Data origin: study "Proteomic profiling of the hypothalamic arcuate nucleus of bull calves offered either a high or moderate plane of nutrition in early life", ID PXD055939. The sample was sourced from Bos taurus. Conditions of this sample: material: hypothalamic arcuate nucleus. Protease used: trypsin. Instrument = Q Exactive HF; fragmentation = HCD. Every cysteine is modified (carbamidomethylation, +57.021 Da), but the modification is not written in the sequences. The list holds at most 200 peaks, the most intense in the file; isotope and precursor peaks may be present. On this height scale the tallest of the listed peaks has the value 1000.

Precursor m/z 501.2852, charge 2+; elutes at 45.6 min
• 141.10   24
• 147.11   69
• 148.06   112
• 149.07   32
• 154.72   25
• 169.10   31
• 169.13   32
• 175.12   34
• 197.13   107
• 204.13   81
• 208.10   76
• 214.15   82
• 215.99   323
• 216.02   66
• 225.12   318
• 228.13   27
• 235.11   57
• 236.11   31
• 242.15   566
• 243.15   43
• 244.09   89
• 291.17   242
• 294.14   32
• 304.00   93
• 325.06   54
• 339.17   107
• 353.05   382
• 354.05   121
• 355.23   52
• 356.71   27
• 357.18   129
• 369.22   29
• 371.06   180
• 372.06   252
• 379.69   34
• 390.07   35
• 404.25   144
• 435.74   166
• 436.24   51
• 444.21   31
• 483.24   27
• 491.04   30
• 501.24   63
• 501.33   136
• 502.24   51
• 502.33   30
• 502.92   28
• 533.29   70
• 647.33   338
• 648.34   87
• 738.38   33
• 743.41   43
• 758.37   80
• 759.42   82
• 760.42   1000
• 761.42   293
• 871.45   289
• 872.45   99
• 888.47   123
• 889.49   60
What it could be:
- LQINELSGK (confident, 99%)
Mods: none | Chemical formula: C43H76N12O15 | Precursor mass error: +0.5 ppm | Explained intensity: 61% | Protein match: MTCL family member 3 (MTCL3, E1BGU5) | Taxon: Bos taurus | Observed mass: 1000.556 Da
Ion assignments: 147.11 y1, 204.13 y2, 291.17 y3, 404.25 y4, 533.29 y5, 647.33 y6, 760.42 y7, 888.47 y8, 242.15 b2, 355.23 b3, 871.45 y8-NH3, 435.74 y8-H2O^2, 225.12 b2-NH3, 214.15 a2, 228.13 internal IN, 244.09 internal NE, 339.17 internal INE-H2O, 357.18 internal INE, 444.21 internal NELS, 243.15 b2 isotope, 436.24 y8-H2O^2 isotope, 648.34 y6 isotope, 761.42 y7 isotope, 872.45 y8-NH3 isotope